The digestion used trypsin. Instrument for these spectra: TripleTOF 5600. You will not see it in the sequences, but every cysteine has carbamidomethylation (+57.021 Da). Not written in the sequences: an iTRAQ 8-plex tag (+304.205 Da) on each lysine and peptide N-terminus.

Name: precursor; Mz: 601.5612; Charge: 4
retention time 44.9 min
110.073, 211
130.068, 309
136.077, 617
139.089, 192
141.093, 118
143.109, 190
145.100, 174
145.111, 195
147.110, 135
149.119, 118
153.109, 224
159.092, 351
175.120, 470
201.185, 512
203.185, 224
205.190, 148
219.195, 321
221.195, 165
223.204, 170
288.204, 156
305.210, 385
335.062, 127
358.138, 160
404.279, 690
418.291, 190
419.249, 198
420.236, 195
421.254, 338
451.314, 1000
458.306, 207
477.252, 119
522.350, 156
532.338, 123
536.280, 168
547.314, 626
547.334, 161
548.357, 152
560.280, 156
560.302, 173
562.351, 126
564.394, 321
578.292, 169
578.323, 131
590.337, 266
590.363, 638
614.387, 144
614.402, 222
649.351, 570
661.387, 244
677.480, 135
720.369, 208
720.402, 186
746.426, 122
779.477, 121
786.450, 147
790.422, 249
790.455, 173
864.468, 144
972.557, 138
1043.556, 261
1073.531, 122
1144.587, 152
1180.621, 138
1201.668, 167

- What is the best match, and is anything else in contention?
  DGTAAINFEHAWGDGVAVLR, confident, 99%

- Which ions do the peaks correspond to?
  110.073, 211 immonium H
130.068, 309 ?
136.077, 617 ?
139.089, 192 ?
141.093, 118 ?
143.109, 190 ?
145.100, 174 ?
145.111, 195 ?
147.110, 135 ?
149.119, 118 ?
153.109, 224 ?
159.092, 351 immonium W
175.120, 470 y1
201.185, 512 ?
203.185, 224 ?
205.190, 148 ?
219.195, 321 ?
221.195, 165 ?
223.204, 170 ?
288.204, 156 y2
305.210, 385 cleaved tag
335.062, 127 ?
358.138, 160 ?
404.279, 690 ?
418.291, 190 ?
419.249, 198 ?
420.236, 195 b1
421.254, 338 ?
451.314, 1000 ?
458.306, 207 y4
477.252, 119 b2
522.350, 156 ?
532.338, 123 ?
536.280, 168 ?
547.314, 626 ?
547.334, 161 ?
548.357, 152 ?
560.280, 156 ?
560.302, 173 b3-H2O
562.351, 126 ?
564.394, 321 ?
578.292, 169 ?
578.323, 131 ?
590.337, 266 ?
590.363, 638 ?
614.387, 144 ?
614.402, 222 y6
649.351, 570 b4
661.387, 244 ?
677.480, 135 ?
720.369, 208 b5
720.402, 186 ?
746.426, 122 ?
779.477, 121 ?
786.450, 147 y8
790.422, 249 ?
790.455, 173 ?
864.468, 144 ?
972.557, 138 ?
1043.556, 261 y10
1073.531, 122 ?
1144.587, 152 ?
1180.621, 138 y11
1201.668, 167 ?

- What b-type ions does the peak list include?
  b1, b2, b4 and b5.

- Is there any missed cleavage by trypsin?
  No, none.

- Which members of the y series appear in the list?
  y1, y2, y4, y6, y8, y10 and y11.